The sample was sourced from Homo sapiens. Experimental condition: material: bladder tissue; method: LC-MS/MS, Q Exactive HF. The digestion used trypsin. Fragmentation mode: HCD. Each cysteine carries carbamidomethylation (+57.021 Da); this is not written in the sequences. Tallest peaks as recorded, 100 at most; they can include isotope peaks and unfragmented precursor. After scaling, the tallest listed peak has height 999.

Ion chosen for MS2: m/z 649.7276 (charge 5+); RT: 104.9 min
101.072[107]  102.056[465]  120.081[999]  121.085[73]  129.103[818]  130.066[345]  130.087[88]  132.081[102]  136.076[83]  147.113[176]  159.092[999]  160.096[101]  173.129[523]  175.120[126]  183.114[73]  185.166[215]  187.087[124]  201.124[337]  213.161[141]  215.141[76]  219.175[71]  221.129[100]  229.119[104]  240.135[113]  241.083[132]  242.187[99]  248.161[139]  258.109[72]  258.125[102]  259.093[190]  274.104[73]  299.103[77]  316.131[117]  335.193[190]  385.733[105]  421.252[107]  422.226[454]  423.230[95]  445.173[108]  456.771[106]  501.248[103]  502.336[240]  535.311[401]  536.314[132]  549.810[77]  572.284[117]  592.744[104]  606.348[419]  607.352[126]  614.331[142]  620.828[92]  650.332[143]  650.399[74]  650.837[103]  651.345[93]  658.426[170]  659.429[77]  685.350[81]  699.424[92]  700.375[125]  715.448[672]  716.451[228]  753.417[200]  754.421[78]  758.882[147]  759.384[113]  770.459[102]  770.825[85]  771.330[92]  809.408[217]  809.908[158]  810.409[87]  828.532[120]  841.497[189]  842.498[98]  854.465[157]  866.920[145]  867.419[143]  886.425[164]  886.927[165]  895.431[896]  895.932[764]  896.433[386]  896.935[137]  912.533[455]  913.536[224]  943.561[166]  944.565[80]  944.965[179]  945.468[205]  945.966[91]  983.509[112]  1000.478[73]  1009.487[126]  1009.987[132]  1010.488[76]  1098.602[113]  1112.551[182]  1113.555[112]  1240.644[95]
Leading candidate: VLKPNFAAAWEEVGDTFEKEETFALSSTK
Confidence: 0.99
Alternative assignments: -
PTMs: none
Formula: C148H222N34O48
Monoisotopic mass: 3243.5976 Da
Intensity explained: 73%
Protein: Coatomer subunit gamma-2 (COPG2, Q9UBF2)
Measured neutral mass: 3243.602 Da
Stretches of unproven order: V1-L2, K3-F6
Fragment ions: E immonium = 102.06 | F immonium = 120.08 | F immonium isotope = 121.09 | y1-H2O = 129.10 | y1-NH3 = 130.09 | y1 = 147.11 | internal-LS-CO = 173.13 | internal-LS-H2O = 183.11 | a2 = 185.17 | internal-LS = 201.12 | b2 = 213.16 | internal-EV = 229.12 | internal-EE-H2O = 241.08 | internal-LK = 242.19 | y2 = 248.16 | internal-AW = 258.13 | internal-EE = 259.09 | internal-GDT = 274.10 | internal-WE = 316.13 | y3 = 335.19 | b7(2+) = 385.73 | b8(2+) = 421.25 | y4 = 422.23 | y4 isotope = 423.23 | internal-WEE = 445.17 | b9(2+) = 456.77 | internal-PNFAA = 501.25 | y5 = 535.31 | y5 isotope = 536.31 | b10(2+) = 549.81 | internal-PNFAAA = 572.28 | y6 = 606.35 | y6 isotope = 607.35 | b11(2+) = 614.33 | y11(2+) = 620.83 | y12(2+) = 685.35 | b6 = 699.42 | y7 = 753.42 | y7 isotope = 754.42 | y13(2+) = 758.88 | y13(2+) isotope = 759.38 | b7 = 770.46 | y14(2+) = 809.41 | y14(2+) isotope = 809.91 | y14(2+) 2nd isotope = 810.41 | b8 = 841.50 | b8 isotope = 842.50 | y8 = 854.47 | y15(2+) = 866.92 | y15(2+) isotope = 867.42 | y16-H2O(2+) = 886.43 | y16-H2O(2+) isotope = 886.93 | y16(2+) = 895.43 | y16(2+) isotope = 895.93 | y16(2+) 2nd isotope = 896.43 | y16(2+) 3rd isotope = 896.94 | b9 = 912.53 | b9 isotope = 913.54 | y17(2+) = 944.97 | y17(2+) isotope = 945.47 | y17(2+) 2nd isotope = 945.97 | y9 = 983.51 | y18-H2O(2+) = 1000.48 | y18(2+) = 1009.49 | y18(2+) isotope = 1009.99 | y18(2+) 2nd isotope = 1010.49 | y10 = 1112.55 | y10 isotope = 1113.56 | y11 = 1240.64